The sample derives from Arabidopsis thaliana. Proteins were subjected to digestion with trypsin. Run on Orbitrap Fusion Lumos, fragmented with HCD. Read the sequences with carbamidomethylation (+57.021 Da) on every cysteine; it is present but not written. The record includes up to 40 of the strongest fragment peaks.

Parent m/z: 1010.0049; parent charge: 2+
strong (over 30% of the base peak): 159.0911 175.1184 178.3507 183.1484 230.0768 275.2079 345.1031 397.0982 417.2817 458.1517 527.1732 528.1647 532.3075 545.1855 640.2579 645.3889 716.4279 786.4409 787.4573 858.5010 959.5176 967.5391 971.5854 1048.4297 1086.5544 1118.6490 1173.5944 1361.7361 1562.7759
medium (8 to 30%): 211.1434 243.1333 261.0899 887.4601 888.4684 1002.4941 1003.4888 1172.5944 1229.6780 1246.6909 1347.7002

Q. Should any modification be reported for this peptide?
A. Yes, the peptide carries acetylation on the N-terminus.

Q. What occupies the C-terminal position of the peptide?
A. Lysine, written K.

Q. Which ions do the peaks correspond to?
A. 230.0768 -> internal DN | 275.2079 -> y2 | 345.1031 -> internal DND | 417.2817 -> y4 | 458.1517 -> b4 | 527.1732 -> b5-H2O | 528.1647 -> b5-NH3 | 532.3075 -> y5 | 545.1855 -> b5 | 640.2579 -> b6-H2O | 645.3889 -> y6 | 716.4279 -> y7 | 787.4573 -> y8 | 858.5010 -> y9 | 887.4601 -> y17-NH3++ | 971.5854 -> y10 | 1048.4297 -> b9 | 1118.6490 -> y11 | 1229.6780 -> y12-NH3 | 1246.6909 -> y12 | 1361.7361 -> y13

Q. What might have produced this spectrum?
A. (ac)-ADNDSLDQFLAAAIDAAKK (prob. 0.99)